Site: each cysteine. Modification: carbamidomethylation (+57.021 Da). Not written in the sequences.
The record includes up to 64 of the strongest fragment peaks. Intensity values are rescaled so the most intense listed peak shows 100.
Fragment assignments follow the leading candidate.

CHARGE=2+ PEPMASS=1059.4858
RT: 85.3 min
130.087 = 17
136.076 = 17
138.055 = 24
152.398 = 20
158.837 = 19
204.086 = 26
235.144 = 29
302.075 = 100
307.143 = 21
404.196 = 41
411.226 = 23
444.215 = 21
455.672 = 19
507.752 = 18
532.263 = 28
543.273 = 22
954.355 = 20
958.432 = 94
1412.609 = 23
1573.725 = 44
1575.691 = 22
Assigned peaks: 307.143 -> y2 +CK, 404.196 -> y3 +P, 532.263 -> y4 +Q, 1412.609 -> y11, 1575.691 -> y12 +Y, 444.215 -> b4, 543.273 -> b5 +V, 130.087 -> y1-NH3, 136.076 -> immonium Y
Peptide: IENSVYTFQM[+15.9949]LEDQPCK
Posterior probability: 90%
PTMs: oxidation on M10 | Formula: C91H140N22O32S2 | Calculated monoisotopic mass: 2116.9445 Da | Precursor mass error: +5.9 ppm | Bonds covered: 6 of 16 | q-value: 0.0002 | Precursor neutral mass: 2116.957 Da | Stretches of unproven order: I1-S4, T7-D13, C16-K17

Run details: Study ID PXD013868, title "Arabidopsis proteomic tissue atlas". Material from Arabidopsis thaliana was analysed. Protease for the digest: trypsin. Fragmentation was carried out by HCD, with Q Exactive HF as the instrument.